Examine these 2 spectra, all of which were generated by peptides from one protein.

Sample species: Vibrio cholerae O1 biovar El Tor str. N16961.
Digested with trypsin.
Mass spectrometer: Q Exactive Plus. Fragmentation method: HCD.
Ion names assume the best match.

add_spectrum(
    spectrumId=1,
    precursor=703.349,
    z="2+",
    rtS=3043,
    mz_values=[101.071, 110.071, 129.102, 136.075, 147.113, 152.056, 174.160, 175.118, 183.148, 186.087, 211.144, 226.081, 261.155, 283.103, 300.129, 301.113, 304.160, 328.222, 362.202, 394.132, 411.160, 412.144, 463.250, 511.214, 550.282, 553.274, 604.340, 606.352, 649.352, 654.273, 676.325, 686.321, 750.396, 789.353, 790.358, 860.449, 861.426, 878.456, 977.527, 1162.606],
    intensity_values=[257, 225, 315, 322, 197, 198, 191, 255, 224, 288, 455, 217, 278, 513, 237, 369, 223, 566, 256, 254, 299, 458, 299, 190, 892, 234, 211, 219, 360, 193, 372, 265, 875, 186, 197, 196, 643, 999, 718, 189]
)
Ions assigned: 147.113: y1; 261.155: y2; 362.202: y3; 463.250: y4; 550.282: y5; 649.352: y6; 750.396: y7; 878.456: y8; 977.527: y9; 1162.606: y11; 301.113: b3; 129.102: y1-H2O; 860.449: y8-H2O; 861.426: y8-NH3; 226.081: b2-H2O; 283.103: b3-H2O; 411.160: b4-H2O; 412.144: b4-NH3; 511.214: b5-NH3; 186.087: internal GQ; 300.129: internal NGQ; 101.071: imm. Q
Proposed peptides:
1. ENGQVQTVSTTNK (0.99)

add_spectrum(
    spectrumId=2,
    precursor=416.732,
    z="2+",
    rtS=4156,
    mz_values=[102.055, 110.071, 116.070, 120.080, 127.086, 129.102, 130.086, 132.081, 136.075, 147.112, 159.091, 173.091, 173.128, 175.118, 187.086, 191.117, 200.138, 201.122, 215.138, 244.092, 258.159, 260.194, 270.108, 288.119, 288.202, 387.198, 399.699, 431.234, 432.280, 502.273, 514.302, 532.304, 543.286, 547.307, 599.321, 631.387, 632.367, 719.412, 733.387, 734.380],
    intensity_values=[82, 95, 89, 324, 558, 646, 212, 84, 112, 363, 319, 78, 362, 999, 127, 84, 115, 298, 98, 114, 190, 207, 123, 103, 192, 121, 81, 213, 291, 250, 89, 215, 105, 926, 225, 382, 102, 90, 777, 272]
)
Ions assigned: 147.112: y1; 260.194: y2; 432.280: y4; 547.307: y5; 733.387: y6; 129.102: y1-H2O; 130.086: y1-NH3; 258.159: a2; 270.108: internal DTA-H2O; 288.119: internal DTA; 159.091: imm. W
Proposed peptides:
1. VWDTALK (0.99)

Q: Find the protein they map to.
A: Outer membrane protein assembly factor BamC (bamC, Q9KQ48).

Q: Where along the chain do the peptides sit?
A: VWDTALK (111-117), ENGQVQTVSTTNK (176-188).

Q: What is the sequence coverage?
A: They cover 20 of 339 residues (6%).